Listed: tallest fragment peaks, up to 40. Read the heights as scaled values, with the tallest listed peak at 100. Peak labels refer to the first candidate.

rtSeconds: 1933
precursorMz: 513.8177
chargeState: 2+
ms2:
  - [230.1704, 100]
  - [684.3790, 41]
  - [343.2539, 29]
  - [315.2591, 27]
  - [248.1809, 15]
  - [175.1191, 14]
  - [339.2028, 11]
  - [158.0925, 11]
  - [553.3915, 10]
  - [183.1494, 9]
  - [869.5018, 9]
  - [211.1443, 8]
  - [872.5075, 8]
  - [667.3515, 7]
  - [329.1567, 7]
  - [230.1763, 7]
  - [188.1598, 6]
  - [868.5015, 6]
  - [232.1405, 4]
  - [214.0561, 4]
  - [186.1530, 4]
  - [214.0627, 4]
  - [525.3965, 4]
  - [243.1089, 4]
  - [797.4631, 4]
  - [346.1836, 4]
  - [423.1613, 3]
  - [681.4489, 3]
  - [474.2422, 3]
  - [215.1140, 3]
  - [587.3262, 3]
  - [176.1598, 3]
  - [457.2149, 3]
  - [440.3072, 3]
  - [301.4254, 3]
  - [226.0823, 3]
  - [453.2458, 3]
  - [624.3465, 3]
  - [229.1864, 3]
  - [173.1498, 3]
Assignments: intact tag at 230.1704 | y6 at 684.3790 | b1 at 343.2539 | a1 at 315.2591 | y1 at 175.1191 | int(PLQ) at 339.2028 | y1-NH3 at 158.0925 | b3 at 553.3915 | int(PL-CO) at 183.1494 | int(PL) at 211.1443 | y6-NH3 at 667.3515 | y3-NH3 at 329.1567 | y2 at 232.1405 | a3 at 525.3965 | int(QN) at 243.1089 | y3 at 346.1836 | b4 at 681.4489 | y4 at 474.2422 | y2-NH3 at 215.1140 | y5 at 587.3262 | y4-NH3 at 457.2149 | b2 at 440.3072 | int(PLQN) at 453.2458
Best hit: (tmt)-IPLQNGR
ID confidence: 0.99
Modified residues: a TMT 6/10/11-plex tag on the N-terminus | Formula: C42[13C]4H80N13[15N]O12 | Calculated mass: 1025.6185 Da | Matched intensity: 78% | Backbone bonds with an ion: 6 of 6 | Order taken from the database: none

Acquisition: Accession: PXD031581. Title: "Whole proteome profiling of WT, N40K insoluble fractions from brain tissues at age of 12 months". The biological material was derived from Mus musculus. Sample conditions: run type: fraction series; material: hippocampus; time: 12 months of age; extract: RIPA-insoluble fraction (8 M urea, 2% SDS); tmt mix: wild type and N40K transgenic; fraction: 15. Enzyme: trypsin. Spectra from Q Exactive HF, fragmentation method HCD.